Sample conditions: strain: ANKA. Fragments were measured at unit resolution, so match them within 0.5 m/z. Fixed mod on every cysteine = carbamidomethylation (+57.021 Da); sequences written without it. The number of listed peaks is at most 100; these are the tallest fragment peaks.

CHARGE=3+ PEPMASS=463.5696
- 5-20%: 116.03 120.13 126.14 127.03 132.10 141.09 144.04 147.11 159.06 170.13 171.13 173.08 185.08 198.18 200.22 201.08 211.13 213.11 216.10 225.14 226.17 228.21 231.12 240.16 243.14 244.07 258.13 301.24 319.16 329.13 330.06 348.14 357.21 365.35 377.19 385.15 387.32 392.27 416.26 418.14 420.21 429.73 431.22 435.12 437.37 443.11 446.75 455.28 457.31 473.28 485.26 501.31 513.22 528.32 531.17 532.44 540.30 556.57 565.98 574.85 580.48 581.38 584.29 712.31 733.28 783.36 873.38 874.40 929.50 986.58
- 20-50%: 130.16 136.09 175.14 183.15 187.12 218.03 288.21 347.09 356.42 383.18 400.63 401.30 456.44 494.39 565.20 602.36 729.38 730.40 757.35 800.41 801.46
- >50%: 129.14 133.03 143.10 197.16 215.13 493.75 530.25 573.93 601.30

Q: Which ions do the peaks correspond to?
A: 175.14 y1; 215.13 a2; 243.14 b2; 288.21 y2; 365.35 y6++; 383.18 y10+++; 385.15 b3-H2O; 400.63 y7++; 416.26 y3; 493.75 y9++; 513.22 y4-NH3; 530.25 y4; 531.17 y4 13C; 573.93 y10++; 584.29 y5-NH3; 601.30 y5; 602.36 y5 13C; 729.38 y6; 730.40 y6 13C; 800.41 y7; 801.46 y7 13C; 929.50 y8; 986.58 y9

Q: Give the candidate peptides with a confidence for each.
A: EICGEAQANKIR (very strong)

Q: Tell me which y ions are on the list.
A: y1, y2, y3, y4, y5, y6, y7, y8, y9 and y10.